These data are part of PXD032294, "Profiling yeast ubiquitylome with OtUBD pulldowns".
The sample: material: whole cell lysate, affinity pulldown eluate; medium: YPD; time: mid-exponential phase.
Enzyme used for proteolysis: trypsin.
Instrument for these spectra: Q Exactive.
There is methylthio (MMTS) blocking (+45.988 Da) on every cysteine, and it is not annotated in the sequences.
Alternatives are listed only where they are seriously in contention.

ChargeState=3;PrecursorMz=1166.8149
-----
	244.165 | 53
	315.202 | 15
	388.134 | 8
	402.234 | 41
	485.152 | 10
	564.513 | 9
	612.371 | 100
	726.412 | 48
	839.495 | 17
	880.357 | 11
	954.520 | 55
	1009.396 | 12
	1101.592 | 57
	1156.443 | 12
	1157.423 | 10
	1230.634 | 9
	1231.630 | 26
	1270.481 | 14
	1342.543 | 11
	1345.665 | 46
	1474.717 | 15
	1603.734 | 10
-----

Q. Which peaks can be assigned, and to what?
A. 244.165 [y2]; 315.202 [y3]; 388.134 [internal-EEE]; 402.234 [y4]; 612.371 [y6]; 726.412 [y7]; 839.495 [y8]; 880.357 [b7]; 954.520 [y9]; 1009.396 [b8]; 1101.592 [y10]; 1156.443 [b9]; 1230.634 [y11]; 1270.481 [b10]; 1345.665 [y12]; 1474.717 [y13]; 1603.734 [y14]

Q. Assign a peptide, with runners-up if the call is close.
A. KYNDTEEEM[Oxidation]NAM[Oxidation]DYEEEDEFDLNPISAPK 0.99

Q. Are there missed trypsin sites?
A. Cleavage did not occur after K1; the total is 1.

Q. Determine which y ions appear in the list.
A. y2, y3, y4, y6, y7, y8, y9, y10, y11, y12, y13 and y14.

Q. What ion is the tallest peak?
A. m/z 612.371 is y6: the last 6 residues (PISAPK), charge 1+.